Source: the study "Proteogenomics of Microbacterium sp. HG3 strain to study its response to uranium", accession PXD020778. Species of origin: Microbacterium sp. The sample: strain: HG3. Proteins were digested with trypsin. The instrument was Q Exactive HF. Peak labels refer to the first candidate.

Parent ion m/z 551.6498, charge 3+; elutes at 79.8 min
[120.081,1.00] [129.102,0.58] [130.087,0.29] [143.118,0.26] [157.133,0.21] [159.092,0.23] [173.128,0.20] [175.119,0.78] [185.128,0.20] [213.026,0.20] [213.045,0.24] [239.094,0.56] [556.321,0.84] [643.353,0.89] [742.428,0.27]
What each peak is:
  175.12 y1 +R
  556.32 y5
  643.35 y6 +S
  742.43 y7 +V
  185.13 b2 +LA
  157.13 a2
Rank 1: LAGIGLDSLAVSPANVR [probable, 90%]
Modifications: none; Calculated mass: 1651.9257 Da; Matched intensity: 47%; Backbone bonds with an ion: 5 of 16